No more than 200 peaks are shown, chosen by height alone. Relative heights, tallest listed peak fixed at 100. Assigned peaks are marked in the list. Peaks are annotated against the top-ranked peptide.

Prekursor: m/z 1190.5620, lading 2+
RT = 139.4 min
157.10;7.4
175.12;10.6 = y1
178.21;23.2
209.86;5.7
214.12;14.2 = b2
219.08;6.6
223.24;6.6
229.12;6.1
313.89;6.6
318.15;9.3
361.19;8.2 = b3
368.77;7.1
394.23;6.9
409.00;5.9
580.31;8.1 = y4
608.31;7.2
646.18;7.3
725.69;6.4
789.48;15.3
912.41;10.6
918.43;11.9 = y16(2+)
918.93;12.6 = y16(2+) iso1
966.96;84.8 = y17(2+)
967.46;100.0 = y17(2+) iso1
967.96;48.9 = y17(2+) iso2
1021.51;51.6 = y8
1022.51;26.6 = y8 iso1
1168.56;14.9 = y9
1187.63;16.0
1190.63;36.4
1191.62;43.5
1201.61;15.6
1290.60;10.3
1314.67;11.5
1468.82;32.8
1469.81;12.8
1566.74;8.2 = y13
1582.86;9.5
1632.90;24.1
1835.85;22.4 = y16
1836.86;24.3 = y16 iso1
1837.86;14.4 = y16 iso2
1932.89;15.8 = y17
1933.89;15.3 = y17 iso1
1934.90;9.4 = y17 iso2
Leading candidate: VNFSPPGDTN(-17.03)SLFPGTWYLER
Match confidence: very low, 35%
Not ruled out: nothing close

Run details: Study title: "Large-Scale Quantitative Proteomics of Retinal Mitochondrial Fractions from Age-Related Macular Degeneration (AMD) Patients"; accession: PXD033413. The sample was taken from Homo sapiens. The proteins were cleaved with trypsin. Data were collected on Orbitrap Fusion Lumos.